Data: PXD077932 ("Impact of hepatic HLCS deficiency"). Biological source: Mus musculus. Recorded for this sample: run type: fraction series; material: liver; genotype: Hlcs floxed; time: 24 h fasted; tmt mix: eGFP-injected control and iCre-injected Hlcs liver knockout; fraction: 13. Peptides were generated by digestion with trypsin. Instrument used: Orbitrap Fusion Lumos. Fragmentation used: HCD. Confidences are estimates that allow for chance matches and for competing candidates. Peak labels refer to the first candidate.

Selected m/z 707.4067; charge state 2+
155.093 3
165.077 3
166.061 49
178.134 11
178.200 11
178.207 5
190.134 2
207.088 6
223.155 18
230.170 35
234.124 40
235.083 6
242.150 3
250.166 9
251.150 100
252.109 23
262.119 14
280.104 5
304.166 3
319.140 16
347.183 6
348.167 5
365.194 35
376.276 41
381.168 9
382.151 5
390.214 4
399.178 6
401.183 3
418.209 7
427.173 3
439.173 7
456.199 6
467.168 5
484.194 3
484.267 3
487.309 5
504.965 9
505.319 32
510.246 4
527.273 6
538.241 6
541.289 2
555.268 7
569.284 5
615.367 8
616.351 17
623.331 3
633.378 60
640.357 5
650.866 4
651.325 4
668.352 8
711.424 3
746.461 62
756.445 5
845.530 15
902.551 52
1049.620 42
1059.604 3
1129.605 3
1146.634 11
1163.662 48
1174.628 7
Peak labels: 376.276 is y1 +K(tmt); 505.319 is y2 +E; 633.378 is y3 +Q; 746.461 is y4 +I; 845.530 is y5 +V; 902.551 is y6 +G; 1049.620 is y7 +F; 1163.662 is y8 +N; 650.866 is y9++ +H; 251.150 is b2 +IH; 365.194 is b3 +N; 569.284 is b5 +FG; 668.352 is b6 +V; 487.309 is y2-H2O; 615.367 is y3-H2O; 616.351 is y3-NH3; 1146.634 is y8-NH3; 347.183 is b3-H2O; 348.167 is b3-NH3; 651.325 is b6-NH3; 223.155 is a2; 541.289 is a5; 640.357 is a6; 234.124 is NF-CO internal; 242.150 is IQ internal; 252.109 is HN internal; 262.119 is NF internal; 304.166 is FGV internal; 319.140 is NFG internal; 399.178 is HNF internal; 418.209 is NFGV internal; 456.199 is HNFG internal; 230.170 is tag ion
Interpretation: IHNFGVIQEK(tmt)
ID confidence: firm
PTMs: a TMT 6/10/11-plex tag on K10
Chemical formula: C62[13C]4H105N16[15N]O17
Precursor mass error: +0.7 ppm
Matched intensity: 78%
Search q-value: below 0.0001
Species: Mus musculus
Measured neutral mass: 1412.799 Da
Residues whose order the peaks leave open: none